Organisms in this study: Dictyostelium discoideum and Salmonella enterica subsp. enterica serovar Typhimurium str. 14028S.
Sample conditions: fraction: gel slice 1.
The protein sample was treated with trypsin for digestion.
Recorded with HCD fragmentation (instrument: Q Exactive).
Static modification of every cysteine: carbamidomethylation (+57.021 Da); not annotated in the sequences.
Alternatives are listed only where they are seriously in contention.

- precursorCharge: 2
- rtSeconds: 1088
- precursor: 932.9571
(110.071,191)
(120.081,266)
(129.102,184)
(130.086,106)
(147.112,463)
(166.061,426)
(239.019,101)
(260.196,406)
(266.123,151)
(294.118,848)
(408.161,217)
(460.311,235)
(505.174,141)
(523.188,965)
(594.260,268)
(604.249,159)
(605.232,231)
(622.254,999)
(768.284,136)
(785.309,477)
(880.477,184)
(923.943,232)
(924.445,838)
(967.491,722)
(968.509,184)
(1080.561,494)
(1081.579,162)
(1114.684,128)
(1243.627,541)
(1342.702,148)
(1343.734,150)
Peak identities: y1 at 147.112; y2 at 260.196; y4 at 460.311; y8 at 880.477; b1 at 166.061; b2 at 294.118; b3 at 408.161; b4 at 523.188; b5 at 622.254; y1-H2O at 129.102; y1-NH3 at 130.086; b4-H2O at 505.174; b5-H2O at 604.249; b5-NH3 at 605.232; a2 at 266.123; a5 at 594.260; precursor-H2O²⁺ at 923.943; precursor-NH3²⁺ at 924.445; immonium H at 110.071; immonium F at 120.081
Suggested sequence: [Formyl]-HQNDVYISGFSESILK, 0.90
Error: -0.3 ppm | Intensity explained: 70% | Bond coverage: 9 of 15 | Protein's organism: Dictyostelium discoideum | Order taken from the database: Y6-S8, G9-E12, S13-I14